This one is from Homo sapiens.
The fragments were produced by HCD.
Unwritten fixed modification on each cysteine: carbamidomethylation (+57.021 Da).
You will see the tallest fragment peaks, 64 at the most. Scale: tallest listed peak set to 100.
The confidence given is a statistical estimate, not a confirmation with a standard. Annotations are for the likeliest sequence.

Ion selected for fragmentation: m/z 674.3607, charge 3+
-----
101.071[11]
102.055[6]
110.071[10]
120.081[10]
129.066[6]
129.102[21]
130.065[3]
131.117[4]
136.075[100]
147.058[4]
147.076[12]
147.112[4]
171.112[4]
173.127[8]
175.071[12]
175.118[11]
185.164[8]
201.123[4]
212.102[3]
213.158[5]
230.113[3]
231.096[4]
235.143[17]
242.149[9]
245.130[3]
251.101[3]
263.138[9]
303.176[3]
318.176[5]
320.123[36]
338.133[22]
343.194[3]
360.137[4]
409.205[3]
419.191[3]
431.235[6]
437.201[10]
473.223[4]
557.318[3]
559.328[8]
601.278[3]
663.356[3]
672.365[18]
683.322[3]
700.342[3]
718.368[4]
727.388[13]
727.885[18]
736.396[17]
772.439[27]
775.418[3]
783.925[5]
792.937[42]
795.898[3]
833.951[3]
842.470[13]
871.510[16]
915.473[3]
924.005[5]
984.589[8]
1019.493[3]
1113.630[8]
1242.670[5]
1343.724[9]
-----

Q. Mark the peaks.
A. y1 +R = 175.118, y2 +Q = 303.176, y3 +Q = 431.235, y4 +K = 559.328, y6 +VN = 772.439, y7 +V = 871.510, y8 +L = 984.589, y9 +E = 1113.630, y9++ = 557.318, y10 +E = 1242.670, y11 +T = 1343.724, y11++ = 672.365, y12++ +Q = 736.396, y13++ +L = 792.937, y14++ +V = 842.470, y15++ +Y = 924.005, b2 +SS = 175.071, b3 +Y = 338.133, b4 +V = 437.201, y11-H2O++ = 663.356, y12-H2O++ = 727.388, y12-NH3++ = 727.885, y13-H2O++ = 783.925, y14-NH3++ = 833.951, b3-H2O = 320.123, b4-H2O = 419.191, b16-NH3++ = 915.473, a2 = 147.076, a4 = 409.205, VL-CO internal = 185.164, QT-H2O internal = 212.102, VL internal = 213.158, QT internal = 230.113, TE internal = 231.096, YV-CO internal = 235.143, LQ internal = 242.149, SY internal = 251.101, YV internal = 263.138, LQT internal = 343.194, TEE internal = 360.137, TEEL internal = 473.223, Imm-Q = 101.071, Imm-E = 102.055, Imm-Y = 136.075

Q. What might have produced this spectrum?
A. SSYVLQTEELVVNKQQR
Estimated probability: 0.99

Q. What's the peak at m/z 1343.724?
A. mz=1343.724; ion=y11; description=the last 11 residues (TEELVVNKQQR), charge 1+

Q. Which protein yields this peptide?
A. Semenogelin-2 (SEMG2, Q02383), residues 192 to 208.